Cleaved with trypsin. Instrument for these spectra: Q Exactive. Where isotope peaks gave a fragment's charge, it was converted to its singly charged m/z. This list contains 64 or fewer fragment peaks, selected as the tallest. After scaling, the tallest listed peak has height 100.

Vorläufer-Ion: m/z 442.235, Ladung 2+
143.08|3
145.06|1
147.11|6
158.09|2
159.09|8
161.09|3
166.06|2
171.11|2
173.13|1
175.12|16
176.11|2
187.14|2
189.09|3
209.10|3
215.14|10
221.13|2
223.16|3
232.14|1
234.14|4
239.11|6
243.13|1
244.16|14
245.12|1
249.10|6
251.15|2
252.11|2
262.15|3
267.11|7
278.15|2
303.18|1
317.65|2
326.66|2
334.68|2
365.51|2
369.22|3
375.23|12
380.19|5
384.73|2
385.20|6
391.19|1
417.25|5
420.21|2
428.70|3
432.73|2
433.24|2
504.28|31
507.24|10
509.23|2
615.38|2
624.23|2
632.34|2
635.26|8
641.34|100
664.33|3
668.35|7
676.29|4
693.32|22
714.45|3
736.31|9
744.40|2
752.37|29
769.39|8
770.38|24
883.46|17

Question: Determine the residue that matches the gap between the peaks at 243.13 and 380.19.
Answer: For a gap of 137.06, the match is histidine (H), with residue mass 137.06.

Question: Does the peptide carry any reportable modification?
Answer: Negative.

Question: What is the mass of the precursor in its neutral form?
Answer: The expression (m/z − 1.00728) × 2 evaluates to 882.455 Da.

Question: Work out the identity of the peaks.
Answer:
158.09  y1-17
175.12  y1
215.14  a2
239.11  internal EH-28
243.13  b2
245.12  y2-17
249.10  internal EH-18
262.15  y2
267.11  internal EH
375.23  y3
380.19  b3
504.28  y4
509.23  b4
641.34  y5
752.37  y6-18
770.38  y6
883.46  prec

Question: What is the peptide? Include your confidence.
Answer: IEHELSR
Confidence: 99%
Next best: n/a

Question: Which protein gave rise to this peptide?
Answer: Probable JmjC domain-containing histone demethylation protein 2C (JMJD1C, Q15652), residues 677 to 683.